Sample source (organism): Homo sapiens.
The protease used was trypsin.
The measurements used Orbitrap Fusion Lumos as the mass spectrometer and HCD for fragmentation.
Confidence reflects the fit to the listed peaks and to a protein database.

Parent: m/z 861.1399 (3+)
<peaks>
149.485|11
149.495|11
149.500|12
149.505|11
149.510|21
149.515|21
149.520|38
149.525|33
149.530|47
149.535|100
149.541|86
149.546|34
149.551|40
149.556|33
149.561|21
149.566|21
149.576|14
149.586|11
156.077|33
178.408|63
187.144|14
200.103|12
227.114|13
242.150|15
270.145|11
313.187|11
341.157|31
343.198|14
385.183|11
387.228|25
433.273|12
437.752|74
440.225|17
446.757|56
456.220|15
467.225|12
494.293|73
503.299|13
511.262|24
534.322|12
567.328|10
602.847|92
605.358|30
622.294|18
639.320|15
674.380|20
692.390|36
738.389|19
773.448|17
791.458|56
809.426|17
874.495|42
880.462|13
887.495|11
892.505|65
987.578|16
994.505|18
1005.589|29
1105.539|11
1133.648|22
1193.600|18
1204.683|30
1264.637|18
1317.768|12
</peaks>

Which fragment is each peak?
| m/z | ion |
|---|---|
| 156.077 | y1 |
| 227.114 | y2 |
| 242.150 | internal-AAV |
| 313.187 | internal-LQA |
| 341.157 | y3 |
| 343.198 | internal-TLQ |
| 385.183 | internal-AAQN |
| 433.273 | b1 |
| 440.225 | y4 |
| 511.262 | y5 |
| 534.322 | b2 |
| 605.358 | b3 |
| 622.294 | y6-NH3 |
| 639.320 | y6 |
| 674.380 | b4-H2O |
| 692.390 | b4 |
| 738.389 | y7 |
| 773.448 | b5-H2O |
| 791.458 | b5 |
| 809.426 | y8 |
| 874.495 | b6-H2O |
| 880.462 | y9 |
| 892.505 | b6 |
| 987.578 | b7-H2O |
| 994.505 | y10 |
| 1005.589 | b7 |
| 1105.539 | y11-NH3 |
| 1133.648 | b8 |
| 1193.600 | y12 |
| 1204.683 | b9 |
| 1264.637 | y13 |
| 1317.768 | b10 |

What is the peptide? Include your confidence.
(+304.21)-QTASVTLQAIAAQNAAVQAVNAH - firm

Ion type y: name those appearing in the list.
y1, y2, y3, y4, y5, y6, y7, y8, y9, y10, y12 and y13.